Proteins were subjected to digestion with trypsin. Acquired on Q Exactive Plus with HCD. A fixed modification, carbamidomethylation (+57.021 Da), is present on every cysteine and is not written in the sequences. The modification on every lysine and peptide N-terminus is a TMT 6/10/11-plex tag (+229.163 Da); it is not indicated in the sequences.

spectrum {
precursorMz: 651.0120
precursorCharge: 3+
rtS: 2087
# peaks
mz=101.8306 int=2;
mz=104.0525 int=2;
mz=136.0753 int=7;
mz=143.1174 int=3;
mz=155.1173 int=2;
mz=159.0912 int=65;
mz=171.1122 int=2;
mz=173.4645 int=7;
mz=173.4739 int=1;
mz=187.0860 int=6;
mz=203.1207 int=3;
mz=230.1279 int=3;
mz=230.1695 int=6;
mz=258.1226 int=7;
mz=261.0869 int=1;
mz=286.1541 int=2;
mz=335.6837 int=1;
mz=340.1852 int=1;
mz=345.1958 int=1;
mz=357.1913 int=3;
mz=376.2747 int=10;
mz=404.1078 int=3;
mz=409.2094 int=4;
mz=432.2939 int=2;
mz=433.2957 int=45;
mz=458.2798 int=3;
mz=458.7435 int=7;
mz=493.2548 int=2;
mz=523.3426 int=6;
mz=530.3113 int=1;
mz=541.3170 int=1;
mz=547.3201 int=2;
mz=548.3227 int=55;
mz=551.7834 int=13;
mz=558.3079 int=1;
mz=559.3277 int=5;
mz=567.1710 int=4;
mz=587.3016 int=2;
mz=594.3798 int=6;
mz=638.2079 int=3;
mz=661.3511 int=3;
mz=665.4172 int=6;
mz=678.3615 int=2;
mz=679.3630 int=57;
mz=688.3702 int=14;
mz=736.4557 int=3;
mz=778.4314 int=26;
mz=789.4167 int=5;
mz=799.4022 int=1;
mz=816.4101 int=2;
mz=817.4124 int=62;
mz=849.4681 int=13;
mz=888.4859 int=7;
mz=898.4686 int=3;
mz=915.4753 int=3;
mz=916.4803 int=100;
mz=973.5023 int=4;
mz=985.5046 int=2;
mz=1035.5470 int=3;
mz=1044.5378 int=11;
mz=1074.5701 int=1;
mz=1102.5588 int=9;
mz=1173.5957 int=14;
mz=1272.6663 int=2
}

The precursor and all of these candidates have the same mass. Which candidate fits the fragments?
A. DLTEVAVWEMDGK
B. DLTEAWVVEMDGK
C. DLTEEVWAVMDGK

C (DLTEEVWAVMDGK).

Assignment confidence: near certain, 99%
Fragment assignments: 916.4803 is b6; 159.0912 is immonium W; 817.4124 is b5; 679.3630 is y4; 548.3227 is y3; 433.2957 is y2; 778.4314 is y5; 1173.5957 is b8; 688.3702 is b4; 849.4681 is y6; 376.2747 is y1; 1102.5588 is b7; 888.4859 is a6; 258.1226 is int. WA; 230.1695 is cleaved tag; 559.3277 is b3; 789.4167 is a5; 1035.5470 is y7; 143.1174 is int. AV-CO; 230.1279 is int. WA-CO; 898.4686 is b6-H2O; 458.2798 is b2; 661.3511 is y4-H2O; 357.1913 is int. VWA; 286.1541 is int. VW; 104.0525 is immonium M; 171.1122 is int. AV; 1272.6663 is b9; 541.3170 is b3-H2O; 530.3113 is y3-H2O; 1074.5701 is a7; 345.1958 is b1; 340.1852 is y4++; 799.4022 is b5-H2O